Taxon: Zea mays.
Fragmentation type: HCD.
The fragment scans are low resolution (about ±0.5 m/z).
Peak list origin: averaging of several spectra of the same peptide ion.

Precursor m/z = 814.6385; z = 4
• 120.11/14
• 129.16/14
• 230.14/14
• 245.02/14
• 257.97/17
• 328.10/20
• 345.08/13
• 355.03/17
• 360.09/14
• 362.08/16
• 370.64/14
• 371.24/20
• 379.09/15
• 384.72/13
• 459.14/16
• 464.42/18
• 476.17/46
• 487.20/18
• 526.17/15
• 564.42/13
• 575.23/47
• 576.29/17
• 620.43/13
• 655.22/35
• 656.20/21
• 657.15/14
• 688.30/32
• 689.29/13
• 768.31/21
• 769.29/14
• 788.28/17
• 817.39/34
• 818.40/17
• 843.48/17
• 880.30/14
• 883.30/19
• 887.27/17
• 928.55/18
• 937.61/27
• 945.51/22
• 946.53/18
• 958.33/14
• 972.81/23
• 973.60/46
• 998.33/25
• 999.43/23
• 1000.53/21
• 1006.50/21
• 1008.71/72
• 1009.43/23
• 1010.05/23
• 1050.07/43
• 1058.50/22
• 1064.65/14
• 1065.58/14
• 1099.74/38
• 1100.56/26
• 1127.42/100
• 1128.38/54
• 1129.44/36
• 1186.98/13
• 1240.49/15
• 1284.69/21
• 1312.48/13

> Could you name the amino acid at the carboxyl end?
Residue: lysine (K).

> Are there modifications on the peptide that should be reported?
Yes. Reportable: oxidation on M5.

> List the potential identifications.
1) HGLAM(ox)EIDDEIAADDNDKEVLQEIVNNTK	99%

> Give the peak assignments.
328.10 = b6²⁺; 345.08 = y3-NH3; 362.08 = y3; 379.09 = b4; 384.72 = b7²⁺; 459.14 = y4-NH3; 476.17 = y4; 526.17 = b5; 564.42 = b10²⁺; 575.23 = y5; 576.29 = y5 13C; 655.22 = b6; 688.30 = y6; 689.29 = y6 13C; 768.31 = b7; 817.39 = y7; 818.40 = y7 13C; 880.30 = y15²⁺; 883.30 = b8; 937.61 = y16²⁺; 945.51 = y8; 972.81 = y17²⁺; 998.33 = b9; 1008.71 = y18²⁺; 1050.07 = b19²⁺; 1058.50 = y9; 1099.74 = b20²⁺; 1127.42 = b10; 1128.38 = b10 13C; 1186.98 = y21²⁺; 1240.49 = b11; 1284.69 = b23²⁺

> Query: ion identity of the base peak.
m/z 1127.42, ion b10, the first 10 residues (HGLAMEIDDE), charge 1+.

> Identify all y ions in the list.
y3, y4, y5, y6, y7, y8, y9, y15, y16, y17, y18 and y21.

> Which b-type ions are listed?
b4, b5, b6, b7, b8, b9, b10, b11, b19, b20 and b23.

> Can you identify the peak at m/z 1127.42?
What appears at m/z 1127.42 is b10, namely the first 10 residues (HGLAMEIDDE), charge 1+.